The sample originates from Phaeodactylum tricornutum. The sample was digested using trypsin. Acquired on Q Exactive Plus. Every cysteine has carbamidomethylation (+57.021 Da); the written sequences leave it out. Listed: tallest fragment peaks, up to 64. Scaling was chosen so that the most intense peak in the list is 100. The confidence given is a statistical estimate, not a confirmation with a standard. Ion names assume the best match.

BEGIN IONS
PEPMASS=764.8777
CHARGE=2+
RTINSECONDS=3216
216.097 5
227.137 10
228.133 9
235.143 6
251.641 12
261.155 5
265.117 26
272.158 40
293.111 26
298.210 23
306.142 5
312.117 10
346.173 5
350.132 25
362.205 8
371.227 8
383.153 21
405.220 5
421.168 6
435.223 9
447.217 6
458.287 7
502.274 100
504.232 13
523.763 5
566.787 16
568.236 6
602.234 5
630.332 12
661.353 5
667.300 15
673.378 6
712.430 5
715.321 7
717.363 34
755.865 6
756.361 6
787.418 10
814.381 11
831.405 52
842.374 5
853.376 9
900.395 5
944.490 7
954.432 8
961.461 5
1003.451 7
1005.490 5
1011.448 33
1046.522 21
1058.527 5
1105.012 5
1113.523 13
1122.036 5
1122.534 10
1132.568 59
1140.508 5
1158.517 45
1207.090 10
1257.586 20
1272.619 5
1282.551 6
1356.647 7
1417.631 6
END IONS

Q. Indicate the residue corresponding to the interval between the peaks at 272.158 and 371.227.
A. The spacing comes out at 99.069. That corresponds to valine (V), residue mass 99.068.

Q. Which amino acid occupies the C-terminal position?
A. Residue: lysine (K).

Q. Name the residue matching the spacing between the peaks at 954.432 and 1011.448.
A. Between the peaks lies a gap of 57.016, matching glycine (G), for which the residue mass is 57.021.

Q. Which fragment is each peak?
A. 261.155 y2+ +NK; 447.217 y4+ +GE; 504.232 y5+ +G; 667.300 y6+ +Y; 853.376 y7+ +W; 954.432 y8+ +T; 1011.448 y9+ +G; 1158.517 y10+ +F; 1257.586 y11+ +V; 1356.647 y12+ +V; 272.158 b3+ +TAV; 371.227 b4+ +V; 1140.508 y10-H2O+; 755.865 precursor-H2O++; 756.361 precursor-NH3++; 306.142 internal FGT

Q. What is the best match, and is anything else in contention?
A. TAVVFGTWYGGENK (0.99)